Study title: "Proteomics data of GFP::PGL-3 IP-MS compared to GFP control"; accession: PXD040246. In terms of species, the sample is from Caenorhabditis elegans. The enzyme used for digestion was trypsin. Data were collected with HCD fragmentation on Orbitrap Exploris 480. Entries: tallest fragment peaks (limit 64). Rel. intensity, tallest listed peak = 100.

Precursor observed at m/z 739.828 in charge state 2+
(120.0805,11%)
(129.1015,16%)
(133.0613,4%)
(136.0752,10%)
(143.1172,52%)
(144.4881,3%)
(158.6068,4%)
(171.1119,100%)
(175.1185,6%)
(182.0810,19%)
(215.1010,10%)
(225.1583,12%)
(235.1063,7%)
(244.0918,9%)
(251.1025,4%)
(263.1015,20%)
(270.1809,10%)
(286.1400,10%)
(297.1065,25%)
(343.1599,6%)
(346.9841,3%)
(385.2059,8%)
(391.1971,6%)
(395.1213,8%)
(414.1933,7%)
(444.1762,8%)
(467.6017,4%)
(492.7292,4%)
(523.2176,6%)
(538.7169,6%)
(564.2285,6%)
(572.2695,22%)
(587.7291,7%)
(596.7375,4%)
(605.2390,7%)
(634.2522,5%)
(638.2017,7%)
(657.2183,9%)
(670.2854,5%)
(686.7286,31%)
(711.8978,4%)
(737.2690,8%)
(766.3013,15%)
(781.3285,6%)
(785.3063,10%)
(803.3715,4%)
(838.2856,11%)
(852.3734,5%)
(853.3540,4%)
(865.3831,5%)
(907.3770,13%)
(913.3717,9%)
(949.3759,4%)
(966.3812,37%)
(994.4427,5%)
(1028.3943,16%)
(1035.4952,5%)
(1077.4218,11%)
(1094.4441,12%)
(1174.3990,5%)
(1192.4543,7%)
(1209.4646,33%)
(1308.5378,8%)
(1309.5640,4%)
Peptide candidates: {"VAVDQKC[+47.9847]DKFDY": "90%"}
Mods: trioxidation on C7
Chemical formula: C63H95N15O24S
Theoretical neutral mass: 1477.6395 Da
Bonds covered: 9 of 11
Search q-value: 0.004
Neutral mass: 1477.641 Da
Fragment matches: 182.0810: y1, 297.1065: y2, 444.1762: y3, 572.2695: y4, 838.2856: y6, 966.3812: y7, 1094.4441: y8, 1209.4646: y9, 605.2390: y9(2+), 1308.5378: y10, 171.1119: b2, 270.1809: b3, 385.2059: b4, 907.3770: b8, 1077.4218: y8-NH3, 538.7169: y8-H2O(2+), 1192.4543: y9-NH3, 143.1172: a2, 215.1010: int. VD, 235.1063: int. FD-CO, 244.0918: int. DQ, 263.1015: int. FD, 286.1400: int. AVD, 343.1599: int. VDQ, 391.1971: int. DKF, 395.1213: int. KC[+47.9847]D, 523.2176: int. KC[+47.9847]DK, 120.0805: F immonium, 136.0752: Y immonium